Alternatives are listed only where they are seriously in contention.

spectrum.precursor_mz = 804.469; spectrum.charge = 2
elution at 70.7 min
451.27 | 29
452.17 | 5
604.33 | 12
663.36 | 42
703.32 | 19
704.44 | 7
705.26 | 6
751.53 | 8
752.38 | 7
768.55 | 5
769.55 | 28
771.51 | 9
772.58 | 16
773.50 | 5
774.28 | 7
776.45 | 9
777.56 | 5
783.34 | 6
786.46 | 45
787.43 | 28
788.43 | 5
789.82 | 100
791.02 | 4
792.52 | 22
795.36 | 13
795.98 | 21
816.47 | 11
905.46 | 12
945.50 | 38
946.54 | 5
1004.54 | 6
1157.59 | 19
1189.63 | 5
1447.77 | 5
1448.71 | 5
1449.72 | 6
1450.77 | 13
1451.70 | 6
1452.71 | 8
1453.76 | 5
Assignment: (+304.21)-NGQVIEPDK(+304.21)
How sure: high, 99%
Other candidates: none close
Modified residues: a TMTpro tag on the N-terminus and a TMTpro tag on K9
Elemental formula: C58[13C]14H120N14[15N]4O22
Explained intensity: 42%
Bond coverage: 6 of 8
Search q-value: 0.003
Precursor neutral mass: 1606.923 Da
Ion assignments: 451.27 y1+, 452.17 y1+ iso1, 604.33 b3+, 663.36 y3+, 703.32 b4+, 704.44 b4+ iso1, 774.28 y4-H2O+, 792.52 y4+, 795.36 precursor-H2O++, 816.47 b5+, 905.46 y5+, 945.50 b6+, 946.54 b6+ iso1, 1004.54 y6+, 1157.59 b8+, 1189.63 y8+

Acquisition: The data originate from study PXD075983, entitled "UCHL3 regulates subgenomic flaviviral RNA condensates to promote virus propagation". This sample is of Homo sapiens origin. Sample conditions: strain: HEK293; material: streptavidin pulldown of cell lysate; extract: biotinylated proteins (BASU proximity labelling, streptavidin enrichment); mixed conditions: ZIKV sfRNA-BoxB or control RNA motif, Zika virus or mock infection. Protease: trypsin. MS2 spectra: CID, acquired on Q Exactive HF. Fragments were measured at unit resolution, so match them within 0.5 m/z.